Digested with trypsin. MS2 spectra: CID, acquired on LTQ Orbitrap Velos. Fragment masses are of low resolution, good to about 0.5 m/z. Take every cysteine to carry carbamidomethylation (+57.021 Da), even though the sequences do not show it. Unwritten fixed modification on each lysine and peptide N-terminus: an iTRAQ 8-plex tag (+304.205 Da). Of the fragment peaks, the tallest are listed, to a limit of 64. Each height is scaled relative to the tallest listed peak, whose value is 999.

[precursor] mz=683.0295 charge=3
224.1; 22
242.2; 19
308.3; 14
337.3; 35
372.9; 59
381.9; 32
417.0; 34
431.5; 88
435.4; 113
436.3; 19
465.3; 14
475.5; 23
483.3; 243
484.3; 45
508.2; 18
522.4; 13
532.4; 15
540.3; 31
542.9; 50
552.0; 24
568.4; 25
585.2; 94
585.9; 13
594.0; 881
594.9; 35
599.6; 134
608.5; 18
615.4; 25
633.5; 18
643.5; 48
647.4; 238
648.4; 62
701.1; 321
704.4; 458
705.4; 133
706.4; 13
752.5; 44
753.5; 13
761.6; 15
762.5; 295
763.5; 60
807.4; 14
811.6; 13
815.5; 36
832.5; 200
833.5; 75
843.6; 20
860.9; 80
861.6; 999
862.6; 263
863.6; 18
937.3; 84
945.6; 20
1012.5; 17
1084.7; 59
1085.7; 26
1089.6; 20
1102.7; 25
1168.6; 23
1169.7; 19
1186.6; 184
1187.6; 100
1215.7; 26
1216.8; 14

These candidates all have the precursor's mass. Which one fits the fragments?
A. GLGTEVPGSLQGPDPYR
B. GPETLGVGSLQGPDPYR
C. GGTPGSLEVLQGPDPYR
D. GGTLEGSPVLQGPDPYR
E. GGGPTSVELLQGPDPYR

A, namely GLGTEVPGSLQGPDPYR.

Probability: 99%
Fragment assignments:
417.0 y7 2+
431.5 b6 2+
435.4 y3
436.3 y3 isotope
475.5 b2
532.4 b3
542.9 b9-H2O 2+
552.0 b9 2+
585.2 y11-H2O 2+
594.0 y11 2+
599.6 b10-H2O 2+
615.4 b4-H2O
633.5 b4
643.5 y12 2+
647.4 y5
648.4 y5 isotope
701.1 b12 2+
704.4 y6
705.4 y6 isotope
762.5 b5
763.5 b5 isotope
815.5 y7-NH3
832.5 y7
833.5 y7 isotope
861.6 b6
862.6 b6 isotope
937.3 b16 2+
945.6 y8
1084.7 b9-H2O
1085.7 b9-H2O isotope
1089.6 y10
1102.7 b9
1168.6 y11-H2O
1169.7 y11-H2O isotope
1186.6 y11
1187.6 y11 isotope
1215.7 b10
1216.8 b10 isotope